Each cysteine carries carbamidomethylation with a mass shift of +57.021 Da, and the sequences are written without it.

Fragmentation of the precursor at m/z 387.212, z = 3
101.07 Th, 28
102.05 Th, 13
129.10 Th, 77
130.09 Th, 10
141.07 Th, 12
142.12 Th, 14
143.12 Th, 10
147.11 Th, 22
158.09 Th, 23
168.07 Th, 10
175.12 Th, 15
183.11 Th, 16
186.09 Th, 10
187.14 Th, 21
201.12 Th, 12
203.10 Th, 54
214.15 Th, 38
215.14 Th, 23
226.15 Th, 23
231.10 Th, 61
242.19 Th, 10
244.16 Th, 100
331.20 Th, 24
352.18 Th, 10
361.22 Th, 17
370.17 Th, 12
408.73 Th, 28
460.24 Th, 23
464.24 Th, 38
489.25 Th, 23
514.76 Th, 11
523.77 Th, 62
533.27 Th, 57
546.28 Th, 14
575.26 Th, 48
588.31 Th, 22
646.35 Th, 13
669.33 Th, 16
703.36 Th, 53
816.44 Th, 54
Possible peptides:
1. ITELKDESPK 99%
PTMs: none
Monoisotopic mass: 1158.6132 Da
Explained intensity: 68%
Cleavages seen: 9 of 9
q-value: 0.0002
Order not fixed by the main ion series: none
Ion assignments:
102.05: imm(E)
129.10: y1-H2O
130.09: y1-NH3
147.11: y1
187.14: a2
203.10: TE-CO internal
215.14: b2
226.15: y2-H2O
231.10: TE internal
242.19: LK internal
244.16: y2
331.20: y3
352.18: y6^2+
408.73: y7^2+
460.24: y4
464.24: y8-H2O^2+
514.76: y9-H2O^2+
523.77: y9^2+
575.26: y5
703.36: y6
816.44: y7

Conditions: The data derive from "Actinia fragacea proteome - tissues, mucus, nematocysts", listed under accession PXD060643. Organism of origin: Actinia fragacea. Protein digestion was performed with trypsin. Data were collected on Q Exactive HF.